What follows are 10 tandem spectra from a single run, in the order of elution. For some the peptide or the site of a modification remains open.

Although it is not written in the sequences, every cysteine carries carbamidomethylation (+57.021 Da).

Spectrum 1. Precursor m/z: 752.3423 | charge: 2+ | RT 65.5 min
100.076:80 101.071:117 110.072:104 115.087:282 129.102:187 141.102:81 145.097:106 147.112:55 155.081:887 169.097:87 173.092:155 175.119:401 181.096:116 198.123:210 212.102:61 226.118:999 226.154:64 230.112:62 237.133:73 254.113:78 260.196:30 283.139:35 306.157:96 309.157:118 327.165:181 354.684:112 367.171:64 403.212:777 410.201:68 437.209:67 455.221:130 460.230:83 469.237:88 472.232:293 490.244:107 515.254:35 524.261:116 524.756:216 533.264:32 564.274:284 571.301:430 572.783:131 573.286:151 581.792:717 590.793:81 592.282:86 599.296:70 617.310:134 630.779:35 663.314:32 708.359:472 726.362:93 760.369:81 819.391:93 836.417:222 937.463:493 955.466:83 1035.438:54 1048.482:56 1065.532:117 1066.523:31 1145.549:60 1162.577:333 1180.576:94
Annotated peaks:
y(1) +R 175.119
y(2) +M 306.157
y(3) +P 403.212
y(8) 1035.438
y(10)++ +PQ 630.779
b(2) +AT 173.092
b(5) +APQ 469.237
y(4)-H3PO4 472.232
y(5)-H3PO4 571.301
y(6)-H3PO4 708.359
y(6)-H3PO4++ 354.684
y(7)-H3PO4 836.417
y(8)-H3PO4 937.463
y(9)-H3PO4 1065.532
y(9)-H3PO4++ 533.264
y(10)-H3PO4 1162.577
y(10)-H3PO4++ 581.792
y(11)-H3PO4++ 617.310
b(2)-H2O 155.081
b(3)-H2O 226.118
a(2) 145.097
internal AP-CO 141.102
internal AP 169.097
internal QT-H2O 212.102
internal QT 230.112
internal HV 237.133
internal PQT-H2O 309.157
internal PQT 327.165
internal TQH 367.171
internal PQTQ 455.221
internal PQTQH 592.282
imm(Q) 101.071
imm(H) 110.072
Proposed peptide: ATAPQTQHVS[Phospho]PMR
Confidence: 0.99

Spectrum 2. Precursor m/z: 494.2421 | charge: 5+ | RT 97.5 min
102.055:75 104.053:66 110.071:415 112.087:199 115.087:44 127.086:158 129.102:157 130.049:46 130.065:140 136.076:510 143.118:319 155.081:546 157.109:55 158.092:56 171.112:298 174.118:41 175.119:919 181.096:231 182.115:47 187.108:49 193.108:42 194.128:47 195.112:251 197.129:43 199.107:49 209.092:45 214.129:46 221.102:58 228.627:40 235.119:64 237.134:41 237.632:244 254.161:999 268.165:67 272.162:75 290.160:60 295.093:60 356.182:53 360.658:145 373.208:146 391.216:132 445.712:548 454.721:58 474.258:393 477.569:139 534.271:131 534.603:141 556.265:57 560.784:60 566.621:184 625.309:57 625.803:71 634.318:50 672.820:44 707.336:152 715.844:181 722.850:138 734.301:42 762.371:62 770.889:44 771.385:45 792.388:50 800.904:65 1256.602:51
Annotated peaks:
y(1) +R 175.119
y(11)++ 634.318
y(12)++ +Y 715.844
y(12)+++ 477.569
y(14)++ +GI 800.904
y(14)+++ 534.271
y(15)+++ +P 566.621
b(2) +RP 254.161
b(3) +H 391.216
y(1)-H2O 157.109
y(1)-NH3 158.092
y(11)-H2O++ 625.309
y(11)-NH3++ 625.803
y(12)-NH3++ 707.336
y(14)-NH3++ 792.388
b(2)-NH3 237.134
b(3)-H2O 373.208
b(3)-H2O++ 187.108
b(4)-H3PO4 474.258
b(4)-H3PO4++ 237.632
internal PG-CO 127.086
internal GI-CO 143.118
internal PG 155.081
internal GI 171.112
internal PT-H2O 181.096
internal PT 199.107
internal GR 214.129
internal PH 235.119
internal PGI 268.165
imm(M) 104.053
imm(H) 110.071
imm(R-NH3) 112.087
imm(Y) 136.076
y(14)+++ iso1 534.603
Proposed peptide: RPHT[Phospho]PTPGIYMGRPTYGSSRR
Confidence: 0.85

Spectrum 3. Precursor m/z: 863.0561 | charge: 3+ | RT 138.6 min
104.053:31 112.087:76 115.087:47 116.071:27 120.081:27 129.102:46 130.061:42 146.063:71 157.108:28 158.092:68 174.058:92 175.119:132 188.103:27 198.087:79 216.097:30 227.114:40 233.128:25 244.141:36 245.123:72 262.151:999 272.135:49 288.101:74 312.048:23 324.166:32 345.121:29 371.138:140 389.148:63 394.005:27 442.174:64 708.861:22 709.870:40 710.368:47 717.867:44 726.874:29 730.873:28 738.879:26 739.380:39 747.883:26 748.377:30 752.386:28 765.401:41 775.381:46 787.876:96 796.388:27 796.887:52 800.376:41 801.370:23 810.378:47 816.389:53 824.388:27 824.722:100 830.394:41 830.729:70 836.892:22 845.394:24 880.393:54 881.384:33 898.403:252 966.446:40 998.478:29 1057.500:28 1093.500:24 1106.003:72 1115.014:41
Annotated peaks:
y(1) +R 175.119
y(2) +S 262.151
y(8) 898.403
b(1) +[Acetyl]-M 174.058
b(2) +N 288.101
b(3) +T 389.148
b(7) 800.376
y(1)-H2O 157.108
y(1)-NH3 158.092
y(2)-H2O 244.141
y(2)-NH3 245.123
y(8)-NH3 881.384
y(14)-H3PO4++ 796.887
b(3)-H2O 371.138
b(4)-H2O 442.174
b(8)-NH3 880.393
b(9)-H3PO4 966.446
b(13)-H3PO4++ 738.879
b(14)-H3PO4++ 796.388
a(1) 146.063
p-H3PO4+++ 830.394
internal NT-CO 188.103
internal NT-H2O 198.087
internal NT 216.097
internal RD 272.135
imm(M) 104.053
imm(R-NH3) 112.087
imm(F) 120.081
b(13)-H3PO4++ iso1 739.380
p-H3PO4+++ iso1 830.729
Proposed peptide: [Acetyl]-MNTAPSRPS[Phospho]PTRRDPYGFGDSR
Confidence: 0.85
Other candidates: [Acetyl]-MNTAPSRPSPT[Phospho]RRDPYGFGDSR, 0.10

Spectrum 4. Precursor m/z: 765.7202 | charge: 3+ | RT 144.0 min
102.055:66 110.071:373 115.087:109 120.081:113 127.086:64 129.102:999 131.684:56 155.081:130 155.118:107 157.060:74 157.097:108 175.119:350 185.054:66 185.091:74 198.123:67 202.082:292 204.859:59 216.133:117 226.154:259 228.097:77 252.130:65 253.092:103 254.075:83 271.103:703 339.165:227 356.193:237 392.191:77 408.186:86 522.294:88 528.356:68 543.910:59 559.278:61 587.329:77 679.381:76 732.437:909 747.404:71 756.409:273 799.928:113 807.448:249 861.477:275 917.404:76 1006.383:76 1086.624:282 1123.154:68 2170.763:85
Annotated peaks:
y(1) +R 175.119
y(4) +LFS 522.294
y(6) +PL 732.437
y(7) +E 861.477
y(9) +PK 1086.624
y(10)++ +S 587.329
y(12)++ +PS 679.381
y(14)++ +PG 756.409
y(15)++ +S 799.928
b(2) +SN 202.082
y(3)-NH3 392.191
y(14)-H2O++ 747.404
b(2)-NH3 185.054
b(3)-H3PO4 271.103
internal PG-CO 127.086
internal PG 155.081
internal SP-CO 157.097
internal SP 185.091
internal SK-H2O 198.123
internal SK 216.133
internal PK 226.154
internal SPGP 339.165
imm(E) 102.055
imm(F) 120.081
Proposed peptide: SNS[Phospho]ISKSPGPSSPKEPLLFSR
Confidence: 0.60
Other candidates: SNSIS[Phospho]KSPGPSSPKEPLLFSR, 0.30; SNSISKS[Phospho]PGPSSPKEPLLFSR, 0.05

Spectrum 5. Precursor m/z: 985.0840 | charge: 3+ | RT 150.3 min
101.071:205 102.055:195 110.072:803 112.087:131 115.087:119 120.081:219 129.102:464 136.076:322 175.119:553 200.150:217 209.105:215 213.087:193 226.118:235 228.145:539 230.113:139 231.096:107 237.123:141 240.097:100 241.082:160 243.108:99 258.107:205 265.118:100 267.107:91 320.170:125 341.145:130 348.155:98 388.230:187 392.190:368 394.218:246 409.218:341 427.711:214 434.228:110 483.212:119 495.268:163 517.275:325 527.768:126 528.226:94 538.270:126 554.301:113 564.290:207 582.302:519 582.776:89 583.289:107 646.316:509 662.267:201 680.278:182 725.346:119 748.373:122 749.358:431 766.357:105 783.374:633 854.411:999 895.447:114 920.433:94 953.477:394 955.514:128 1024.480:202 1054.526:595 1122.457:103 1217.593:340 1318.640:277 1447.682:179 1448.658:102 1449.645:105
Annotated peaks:
y(1) +R 175.119
y(3) +NV 388.230
y(4) +E 517.275
y(5) +E 646.316
y(6) +H 783.374
y(6)++ 392.190
y(7) +A 854.411
y(7)++ 427.711
y(8) +V 953.477
y(9) +T 1054.526
y(9)++ 527.768
y(10) +Y 1217.593
y(11) +T 1318.640
y(12) +E 1447.682
b(2) +RA 228.145
b(6) 680.278
b(4)-H3PO4 394.218
b(5)-H3PO4 495.268
b(6)-H3PO4 582.302
b(6)-H2O 662.267
b(10)-H3PO4 1122.457
a(2) 200.150
internal AH 209.105
internal ET-H2O 213.087
internal TQ 230.113
internal ET 231.096
internal TY-CO 237.123
internal QE-H2O 240.097
internal QE 258.107
internal TY 265.118
internal HE 267.107
internal TVAH 409.218
imm(Q) 101.071
imm(E) 102.055
imm(H) 110.072
imm(R-NH3) 112.087
imm(F) 120.081
imm(Y) 136.076
Proposed peptide: RAPS[Phospho]TSPS[Phospho]FEGTQETYTVAHEENVR
Confidence: 0.45
Other candidates: RAPSTS[Phospho]PS[Phospho]FEGTQETYTVAHEENVR, 0.40; RAPST[Phospho]SPS[Phospho]FEGTQETYTVAHEENVR, 0.05

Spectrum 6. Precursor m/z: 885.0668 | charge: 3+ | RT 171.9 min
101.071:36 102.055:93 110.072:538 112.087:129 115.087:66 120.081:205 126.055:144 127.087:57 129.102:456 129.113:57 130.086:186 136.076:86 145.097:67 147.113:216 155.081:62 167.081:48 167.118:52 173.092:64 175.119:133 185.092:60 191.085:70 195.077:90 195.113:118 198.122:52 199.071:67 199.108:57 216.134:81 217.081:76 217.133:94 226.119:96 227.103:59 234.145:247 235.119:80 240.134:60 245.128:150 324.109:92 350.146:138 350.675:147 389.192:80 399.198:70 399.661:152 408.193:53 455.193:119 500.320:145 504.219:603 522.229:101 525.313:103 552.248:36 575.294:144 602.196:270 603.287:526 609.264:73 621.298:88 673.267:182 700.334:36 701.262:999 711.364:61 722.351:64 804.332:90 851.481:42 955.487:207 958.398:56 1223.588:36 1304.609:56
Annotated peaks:
y(1) +K 147.113
y(2) +S 234.145
y(6) 711.364
y(8) +PF 955.487
y(11) +PDH 1304.609
b(2) +RS[Phospho] 324.109
b(4) +YD 602.196
b(5) +V 701.262
b(6)++ +P 399.661
y(1)-H2O 129.102
y(1)-NH3 130.086
y(2)-H2O 216.134
b(3)-H3PO4 389.192
b(4)-H3PO4 504.219
b(5)-H3PO4 603.287
b(6)-H3PO4 700.334
b(6)-H3PO4++ 350.675
b(7)-H3PO4++ 399.198
a(1) 129.113
a(5) 673.267
internal PP-CO 167.118
internal PP 195.113
internal EP-CO 199.108
internal PF-CO 217.133
internal EP 227.103
internal HP 235.119
internal PF 245.128
internal PDH 350.146
internal PFY 408.193
internal PPME 455.193
internal PPPME 552.248
internal PFYSN 609.264
internal PFYSNI 722.351
imm(E) 102.055
imm(H) 110.072
imm(R-NH3) 112.087
imm(F) 120.081
imm(Y) 136.076
Proposed peptide: RS[Phospho]YDVPPPPMEPDHPFYSNISK
Confidence: 0.99

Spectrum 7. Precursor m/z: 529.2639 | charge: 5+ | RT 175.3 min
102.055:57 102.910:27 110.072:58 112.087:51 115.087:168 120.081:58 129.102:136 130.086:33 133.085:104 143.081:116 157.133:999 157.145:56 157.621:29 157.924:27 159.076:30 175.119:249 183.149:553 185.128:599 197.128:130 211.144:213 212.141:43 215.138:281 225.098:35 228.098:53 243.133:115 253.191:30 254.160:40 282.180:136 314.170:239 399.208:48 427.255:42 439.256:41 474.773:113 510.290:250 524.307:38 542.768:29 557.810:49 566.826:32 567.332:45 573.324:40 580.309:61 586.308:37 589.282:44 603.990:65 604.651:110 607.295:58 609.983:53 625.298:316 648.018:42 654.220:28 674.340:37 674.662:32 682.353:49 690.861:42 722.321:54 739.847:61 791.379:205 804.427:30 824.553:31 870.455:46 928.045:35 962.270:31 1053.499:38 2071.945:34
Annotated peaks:
y(1) +R 175.119
y(3) +SH 399.208
y(5) +PE 625.298
b(2) +AL 185.128
b(3) +E 314.170
b(4) +L 427.255
b(5) +P 524.307
y(5)-H2O 607.295
y(7)-H3PO4 791.379
y(12)-H3PO4++ 739.847
a(2) 157.133
internal AA-CO 115.087
internal AA 143.081
internal AS 159.076
internal LP-CO 183.149
internal LP 211.144
internal LE-CO 215.138
internal SH 225.098
internal LE 243.133
internal PR 254.160
internal PLA 282.180
imm(E) 102.055
imm(H) 110.072
imm(R-NH3) 112.087
Proposed peptide: ALELPLAASSIPRPRT[Phospho]PS[Phospho]PESHR
Confidence: 0.70
Other candidates: ALELPLAAS[Phospho]SIPRPRTPS[Phospho]PESHR, 0.10; ALELPLAASS[Phospho]IPRPRTPS[Phospho]PESHR, 0.05

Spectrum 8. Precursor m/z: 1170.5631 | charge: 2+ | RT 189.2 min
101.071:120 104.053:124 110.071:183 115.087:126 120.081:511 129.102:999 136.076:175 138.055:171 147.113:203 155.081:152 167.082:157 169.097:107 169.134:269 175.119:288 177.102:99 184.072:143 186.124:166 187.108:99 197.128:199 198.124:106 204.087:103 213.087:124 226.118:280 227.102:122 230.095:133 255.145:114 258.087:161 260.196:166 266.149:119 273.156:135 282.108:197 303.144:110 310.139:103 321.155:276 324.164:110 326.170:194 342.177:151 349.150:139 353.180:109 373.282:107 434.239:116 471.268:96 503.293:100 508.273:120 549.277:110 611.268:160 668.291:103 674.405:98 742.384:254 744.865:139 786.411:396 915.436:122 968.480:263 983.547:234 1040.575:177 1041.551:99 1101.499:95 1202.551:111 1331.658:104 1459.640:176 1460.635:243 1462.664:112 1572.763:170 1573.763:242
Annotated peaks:
y(1) +K 147.113
y(2) +I 260.196
y(3) +I 373.282
y(6) +TAE 674.405
y(9) +PPD 983.547
y(10) +G 1040.575
y(12) +YQ 1331.658
b(3) +GSK 273.156
y(1)-H2O 129.102
b(3)-H2O 255.145
b(4)-H3PO4 342.177
imm(Q) 101.071
imm(M) 104.053
imm(Y) 136.076
Proposed peptide: GSKS[Phospho]PDLLMYQGPPDTAEIIK
Confidence: 0.85
Other candidates: GSKSPDLLMY[Phospho]QGPPDTAEIIK, 0.05

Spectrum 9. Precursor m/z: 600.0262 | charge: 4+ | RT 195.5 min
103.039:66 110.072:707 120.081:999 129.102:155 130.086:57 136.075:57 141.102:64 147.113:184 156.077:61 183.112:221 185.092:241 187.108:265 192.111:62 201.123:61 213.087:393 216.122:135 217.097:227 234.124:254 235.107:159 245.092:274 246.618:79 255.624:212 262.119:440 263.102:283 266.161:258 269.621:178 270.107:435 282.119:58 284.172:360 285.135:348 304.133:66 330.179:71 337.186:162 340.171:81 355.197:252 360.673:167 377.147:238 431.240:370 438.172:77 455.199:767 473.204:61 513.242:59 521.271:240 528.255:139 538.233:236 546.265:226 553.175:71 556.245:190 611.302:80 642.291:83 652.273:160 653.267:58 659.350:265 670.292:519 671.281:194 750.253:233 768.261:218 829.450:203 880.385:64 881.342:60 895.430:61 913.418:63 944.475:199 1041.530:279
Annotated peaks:
y(1) +K 147.113
y(2) +H 284.172
y(3) +F 431.240
y(3)++ 216.122
y(4) +D 546.265
y(5) +L 659.350
y(5)++ 330.179
y(7) +GI 829.450
y(8) +D 944.475
y(9) +P 1041.530
y(9)++ 521.271
b(5) 553.175
b(7) +TN 768.261
b(8) +L 881.342
y(1)-H2O 129.102
y(1)-NH3 130.086
y(2)-H2O 266.161
y(4)-H2O 528.255
b(4)-H3PO4 340.171
b(5)-H3PO4 455.199
b(6)-H3PO4 556.245
b(7)-H3PO4 670.292
b(7)-H2O 750.253
internal PD-CO 185.092
internal PD 213.087
internal NF-CO 234.124
internal FD-CO 235.107
internal NF 262.119
internal FD 263.102
internal PDG 270.107
internal FH 285.135
internal NFD 377.147
internal LDFH 513.242
internal PDGILD 611.302
imm(H) 110.072
imm(F) 120.081
Proposed peptide: RGGS[Phospho]DTNLNFDVPDGILDFHK
Confidence: 0.98

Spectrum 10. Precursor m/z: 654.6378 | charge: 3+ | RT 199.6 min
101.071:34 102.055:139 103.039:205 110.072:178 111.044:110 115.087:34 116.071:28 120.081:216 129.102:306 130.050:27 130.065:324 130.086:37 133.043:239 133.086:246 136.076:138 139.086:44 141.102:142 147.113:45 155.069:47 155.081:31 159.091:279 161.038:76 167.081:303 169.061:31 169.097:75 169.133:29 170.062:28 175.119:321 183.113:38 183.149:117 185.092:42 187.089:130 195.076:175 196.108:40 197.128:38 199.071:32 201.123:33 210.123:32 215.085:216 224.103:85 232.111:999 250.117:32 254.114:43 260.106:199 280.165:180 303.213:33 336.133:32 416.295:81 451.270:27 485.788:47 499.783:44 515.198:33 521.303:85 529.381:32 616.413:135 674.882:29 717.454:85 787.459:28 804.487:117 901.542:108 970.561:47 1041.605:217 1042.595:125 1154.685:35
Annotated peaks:
y(1) +R 175.119
y(2) +K 303.213
y(3) +L 416.295
y(4) +I 529.381
y(5) +S 616.413
y(6) +T 717.454
y(7) +S 804.487
y(8) +P 901.542
y(8)++ 451.270
b(2) +CV 260.106
y(7)-NH3 787.459
y(9)-H3PO4 970.561
y(9)-H3PO4++ 485.788
y(10)-H3PO4 1041.605
y(10)-H3PO4++ 521.303
y(11)-H3PO4 1154.685
b(4)-H3PO4 515.198
a(1) 133.043
a(2) 232.111
internal PS-H2O 167.081
internal SI-H2O 183.113
internal PS 185.092
internal SI 201.123
imm(W) 159.091
Proposed peptide: CVWS[Phospho]PLAS[Phospho]PSTSILKR
Confidence: 0.99

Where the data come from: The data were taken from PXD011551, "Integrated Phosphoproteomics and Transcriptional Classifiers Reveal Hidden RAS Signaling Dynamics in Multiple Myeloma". The sample was sourced from Homo sapiens. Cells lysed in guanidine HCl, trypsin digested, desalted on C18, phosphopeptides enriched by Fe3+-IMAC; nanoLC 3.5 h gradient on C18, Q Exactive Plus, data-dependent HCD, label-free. Sample conditions: health: multiple myeloma; strain: MM.1S; extract: phosphopeptide enrichment (Fe3+-IMAC). Enzyme: trypsin. Mass spectrometer: Q Exactive Plus. Fragmentation method: HCD.